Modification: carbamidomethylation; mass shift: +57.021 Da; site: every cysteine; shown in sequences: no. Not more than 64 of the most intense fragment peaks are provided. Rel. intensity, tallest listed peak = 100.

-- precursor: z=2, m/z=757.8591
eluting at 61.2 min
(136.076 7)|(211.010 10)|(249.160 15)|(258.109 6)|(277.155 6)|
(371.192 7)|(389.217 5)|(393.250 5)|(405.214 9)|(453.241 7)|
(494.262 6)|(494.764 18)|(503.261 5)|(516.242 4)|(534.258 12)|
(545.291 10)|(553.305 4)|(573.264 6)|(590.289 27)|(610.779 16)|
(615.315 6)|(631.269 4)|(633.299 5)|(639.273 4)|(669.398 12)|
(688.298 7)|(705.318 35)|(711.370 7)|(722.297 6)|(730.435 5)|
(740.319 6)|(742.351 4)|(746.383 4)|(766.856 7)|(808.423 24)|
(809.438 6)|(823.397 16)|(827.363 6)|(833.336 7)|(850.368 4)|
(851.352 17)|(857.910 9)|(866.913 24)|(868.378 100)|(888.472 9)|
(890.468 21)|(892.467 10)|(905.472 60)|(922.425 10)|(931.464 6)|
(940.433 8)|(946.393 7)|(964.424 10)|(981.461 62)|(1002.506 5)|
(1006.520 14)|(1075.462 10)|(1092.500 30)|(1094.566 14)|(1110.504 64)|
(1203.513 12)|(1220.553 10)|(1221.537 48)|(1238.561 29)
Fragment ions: [(389.217, "y3 +NQK"), (503.261, "y4 +N"), (590.289, "y5 +S"), (705.318, "y6 +N(+0.98)"), (868.378, "y7 +Y"), (981.461, "y8 +I"), (1110.504, "y9 +E"), (1238.561, "y10 +Q"), (277.155, "b2 +YL"), (405.214, "b3 +Q"), (534.258, "b4 +E"), (573.264, "y5-17"), (688.298, "y6-17"), (850.368, "y7-18"), (851.352, "y7-17"), (964.424, "y8-17"), (1092.500, "y9-18"), (1220.553, "y10-18"), (1221.537, "y10-17"), (610.779, "y10-18^2"), (516.242, "b4-18"), (249.160, "a2"), (258.109, "internal QE"), (371.192, "internal LQE"), (136.076, "imm Y")]
Ranked matches:
#1 YLQEIYN(+0.98)SNNQK (prob. 0.98)
Elemental formula: C66H99N17O24
Calculated mass: 1513.7049 Da
Mass error: -0.8 ppm
Matched intensity: 57%
Backbone bonds with an ion: 8 of 11
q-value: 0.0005
Protein match: Fibrinogen gamma chain (FGG, P02679)
Residues: 135-146
Species: Homo sapiens
Residues whose order the peaks leave open: Y1-L2, N10-K12

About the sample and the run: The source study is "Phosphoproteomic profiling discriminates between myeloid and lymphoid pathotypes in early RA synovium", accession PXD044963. Source species: Homo sapiens. Recorded for this sample: material: synovial tissue biopsy; clinical group: rheumatoid arthritis, myeloid pathotype; treatment: none (treatment-naive); extract: total proteome. Peptides were generated by digestion with trypsin. MS/MS acquired on Q Exactive.